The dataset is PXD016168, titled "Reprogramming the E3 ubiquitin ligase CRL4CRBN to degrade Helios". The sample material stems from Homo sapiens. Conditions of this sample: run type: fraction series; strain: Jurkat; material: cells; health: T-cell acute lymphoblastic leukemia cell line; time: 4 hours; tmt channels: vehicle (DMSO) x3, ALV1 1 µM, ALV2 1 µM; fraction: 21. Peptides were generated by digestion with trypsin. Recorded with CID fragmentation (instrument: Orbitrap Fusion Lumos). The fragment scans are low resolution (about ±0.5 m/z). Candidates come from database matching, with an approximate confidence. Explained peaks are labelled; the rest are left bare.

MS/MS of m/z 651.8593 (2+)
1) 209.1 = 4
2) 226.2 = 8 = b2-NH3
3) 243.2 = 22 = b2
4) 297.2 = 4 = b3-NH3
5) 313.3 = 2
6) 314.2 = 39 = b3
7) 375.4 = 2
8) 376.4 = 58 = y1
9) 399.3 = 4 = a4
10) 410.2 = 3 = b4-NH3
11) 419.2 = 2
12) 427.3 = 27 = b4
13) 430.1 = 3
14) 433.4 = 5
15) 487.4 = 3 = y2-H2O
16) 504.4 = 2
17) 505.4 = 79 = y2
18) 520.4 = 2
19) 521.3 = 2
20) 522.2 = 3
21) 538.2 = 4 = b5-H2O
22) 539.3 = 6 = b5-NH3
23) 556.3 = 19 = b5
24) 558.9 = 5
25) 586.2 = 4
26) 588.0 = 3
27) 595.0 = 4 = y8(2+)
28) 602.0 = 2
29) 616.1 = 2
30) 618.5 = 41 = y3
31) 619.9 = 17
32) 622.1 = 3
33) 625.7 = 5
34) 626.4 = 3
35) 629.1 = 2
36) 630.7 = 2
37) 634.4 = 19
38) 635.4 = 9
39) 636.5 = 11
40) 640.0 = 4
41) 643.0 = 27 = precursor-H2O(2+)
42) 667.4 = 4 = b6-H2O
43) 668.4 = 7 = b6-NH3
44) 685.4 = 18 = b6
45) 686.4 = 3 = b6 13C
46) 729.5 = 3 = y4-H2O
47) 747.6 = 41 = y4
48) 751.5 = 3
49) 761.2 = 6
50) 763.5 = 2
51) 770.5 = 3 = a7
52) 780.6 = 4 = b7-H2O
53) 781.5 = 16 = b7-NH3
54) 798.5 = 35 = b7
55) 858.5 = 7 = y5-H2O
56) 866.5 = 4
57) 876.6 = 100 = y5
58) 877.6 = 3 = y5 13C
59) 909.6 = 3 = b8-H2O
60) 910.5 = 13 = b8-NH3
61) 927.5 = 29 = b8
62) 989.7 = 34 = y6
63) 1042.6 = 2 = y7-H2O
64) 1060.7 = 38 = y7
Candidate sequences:
#1 NQAIEELEK(+229.16) (0.99)
PTMs: a TMT 6/10/11-plex tag on K9; Molecular formula: C53[13C]4H96N13[15N]O20; Share of listed intensity explained: 84%; Backbone bonds with an ion: 8 of 8; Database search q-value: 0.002; Protein: Serine/threonine-protein kinase 26 (STK26, Q9P289); Position in protein: 375-383; Measured neutral mass: 1301.704 Da; Order not shown by the fragments: none